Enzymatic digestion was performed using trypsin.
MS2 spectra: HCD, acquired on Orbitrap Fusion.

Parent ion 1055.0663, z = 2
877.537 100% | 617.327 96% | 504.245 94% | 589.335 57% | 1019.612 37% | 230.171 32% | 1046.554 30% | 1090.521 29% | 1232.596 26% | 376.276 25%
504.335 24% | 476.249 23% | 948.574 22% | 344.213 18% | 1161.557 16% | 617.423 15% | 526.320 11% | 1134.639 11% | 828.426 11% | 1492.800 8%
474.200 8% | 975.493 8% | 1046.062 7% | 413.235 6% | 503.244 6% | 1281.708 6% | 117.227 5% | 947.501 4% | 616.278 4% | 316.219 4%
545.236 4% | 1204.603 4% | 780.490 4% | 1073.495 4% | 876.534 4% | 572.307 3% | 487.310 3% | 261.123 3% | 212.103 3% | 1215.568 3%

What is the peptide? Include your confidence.
  [TMT6plex]-NC[Carbamidomethyl]IPNFDAAPYLQK[TMT6plex] 0.99

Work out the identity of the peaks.
* 212.103 = PN internal
* 230.171 = whole tag
* 261.123 = PY internal
* 316.219 = a1
* 344.213 = b1
* 376.276 = y1
* 474.200 = PNFD internal
* 476.249 = a2
* 487.310 = y2-NH3
* 504.245 = b2
* 504.335 = y2
* 545.236 = PNFDA internal
* 589.335 = a3
* 616.278 = PNFDAA internal
* 617.327 = b3
* 617.423 = y3
* 780.490 = y4
* 828.426 = b5
* 877.537 = y5
* 947.501 = a6
* 948.574 = y6
* 975.493 = b6
* 1019.612 = y7
* 1046.062 = prec-H2O^2
* 1046.554 = prec-NH3^2
* 1073.495 = b7-NH3
* 1090.521 = b7
* 1134.639 = y8
* 1161.557 = b8
* 1204.603 = a9
* 1215.568 = b9-NH3
* 1232.596 = b9
* 1281.708 = y9
* 1492.800 = y11

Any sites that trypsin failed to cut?
It has none.

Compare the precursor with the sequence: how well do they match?
Error in ppm: +2.4 (calculated m/z 1055.0638).